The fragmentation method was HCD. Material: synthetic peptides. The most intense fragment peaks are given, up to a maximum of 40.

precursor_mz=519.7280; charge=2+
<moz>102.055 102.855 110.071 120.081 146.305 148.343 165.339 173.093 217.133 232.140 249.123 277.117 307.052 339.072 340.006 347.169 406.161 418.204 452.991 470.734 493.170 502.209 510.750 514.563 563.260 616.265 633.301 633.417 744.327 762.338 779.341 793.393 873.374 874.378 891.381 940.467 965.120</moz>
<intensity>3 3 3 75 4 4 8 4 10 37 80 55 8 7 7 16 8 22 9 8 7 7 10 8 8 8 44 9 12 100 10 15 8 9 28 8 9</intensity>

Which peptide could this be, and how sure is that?
  FEENTADGR | firm, 99%

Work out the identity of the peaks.
102.055	imm. E
120.081	imm. F
173.093	int(TA)
232.140	y(2)
249.123	a(2)
277.117	b(2)
347.169	y(3)
406.161	b(3)
418.204	y(4)
616.265	y(6)-NH3
633.301	y(6)
744.327	y(7)-H2O
762.338	y(7)
873.374	y(8)-H2O
874.378	y(8)-H2O isotope
891.381	y(8)

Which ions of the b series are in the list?
b2 and b3.